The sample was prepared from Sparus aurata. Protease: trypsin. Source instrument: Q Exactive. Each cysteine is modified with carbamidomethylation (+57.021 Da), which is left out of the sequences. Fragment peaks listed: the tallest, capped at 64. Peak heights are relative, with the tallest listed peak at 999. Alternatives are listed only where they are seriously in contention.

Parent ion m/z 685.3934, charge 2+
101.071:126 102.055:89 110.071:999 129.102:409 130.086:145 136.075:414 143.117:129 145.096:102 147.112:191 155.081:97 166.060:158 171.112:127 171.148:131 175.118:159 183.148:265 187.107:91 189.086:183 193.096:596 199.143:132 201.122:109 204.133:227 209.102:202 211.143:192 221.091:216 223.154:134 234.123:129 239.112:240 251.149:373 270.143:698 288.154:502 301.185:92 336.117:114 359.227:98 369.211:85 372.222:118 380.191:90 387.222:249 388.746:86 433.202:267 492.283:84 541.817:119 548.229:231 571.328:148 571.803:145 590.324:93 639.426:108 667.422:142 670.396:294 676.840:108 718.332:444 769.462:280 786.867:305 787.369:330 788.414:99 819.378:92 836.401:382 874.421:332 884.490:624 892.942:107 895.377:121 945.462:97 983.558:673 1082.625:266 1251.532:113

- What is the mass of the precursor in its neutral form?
  1368.772 Da, i.e. (m/z − 1.00728) × 2.

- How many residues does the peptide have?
  Peptide length = 13 residues.

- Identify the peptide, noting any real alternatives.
  1. TSVVVDVVNRPGK (confidence 0.99)

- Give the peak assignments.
  147.11 [y1] | 204.13 [y2] | 301.19 [y3] | 571.33 [y5] | 670.40 [y6] | 769.46 [y7] | 884.49 [y8] | 983.56 [y9] | 492.28 [y9 2+] | 1082.63 [y10] | 541.82 [y10 2+] | 189.09 [b2] | 288.15 [b3] | 387.22 [b4] | 129.10 [y1-H2O] | 130.09 [y1-NH3] | 187.11 [y2-NH3] | 270.14 [b3-H2O] | 369.21 [b4-H2O] | 359.23 [a4]

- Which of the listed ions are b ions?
  b2, b3 and b4.

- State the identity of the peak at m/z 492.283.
  m/z 492.283 is labelled y9 2+, which refers to the last 9 residues (VDVVNRPGK), charge 2+.